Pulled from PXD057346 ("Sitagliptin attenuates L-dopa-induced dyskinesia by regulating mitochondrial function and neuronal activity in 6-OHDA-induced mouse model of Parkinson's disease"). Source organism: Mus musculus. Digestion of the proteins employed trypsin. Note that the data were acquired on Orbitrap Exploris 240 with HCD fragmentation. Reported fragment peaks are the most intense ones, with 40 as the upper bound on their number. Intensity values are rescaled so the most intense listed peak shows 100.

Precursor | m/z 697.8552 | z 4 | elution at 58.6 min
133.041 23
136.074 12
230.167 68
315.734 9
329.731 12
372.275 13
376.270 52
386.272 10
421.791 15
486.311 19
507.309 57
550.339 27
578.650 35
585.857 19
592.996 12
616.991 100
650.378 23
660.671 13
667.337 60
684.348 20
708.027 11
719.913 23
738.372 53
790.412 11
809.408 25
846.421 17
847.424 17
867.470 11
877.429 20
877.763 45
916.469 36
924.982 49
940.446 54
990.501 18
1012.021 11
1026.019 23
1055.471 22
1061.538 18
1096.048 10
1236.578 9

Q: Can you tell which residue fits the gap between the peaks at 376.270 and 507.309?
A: Gap of 131.039 observed, consistent with residue mass 131.040 for methionine (M).

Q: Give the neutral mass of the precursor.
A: Take the m/z, subtract 1.00728, multiply what remains by 4, and you get 2787.392 Da.

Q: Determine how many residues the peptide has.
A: The peptide is 18 residues long.

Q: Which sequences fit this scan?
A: [TMT6plex]-AK[TMT6plex]LAEQAERYDDMAAC[Carbamidomethyl]MK[TMT6plex], probability 98%

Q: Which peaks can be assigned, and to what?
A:
133.041,Imm-C(cam)
136.074,Imm-Y
230.167,intact tag
329.731,b(2)++
376.270,y(1)+
386.272,b(3)++
421.791,b(4)++
486.311,b(5)++
507.309,y(2)+
550.339,b(6)++
578.650,b(11)+++
585.857,b(7)++
616.991,b(12)+++
650.378,b(8)++
660.671,b(13)+++
667.337,y(3)+
684.348,b(14)+++
708.027,b(15)+++
719.913,b(9)-NH3++
738.372,y(4)+
809.408,y(5)+
867.470,b(11)++
916.469,b(12)-NH3++
924.982,b(12)++
940.446,y(6)+
990.501,b(13)++
1026.019,b(14)++
1055.471,y(7)+
1061.538,b(15)++

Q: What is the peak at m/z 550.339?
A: The peak at m/z 550.339 comes from b(6)++, that is, the first 6 residues (AKLAEQ), charge 2+.

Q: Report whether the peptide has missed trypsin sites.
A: Missed cleavage count: 2; located after K2 and R9.

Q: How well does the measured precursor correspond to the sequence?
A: We calculate m/z 697.8654, so the error is -14.7 ppm.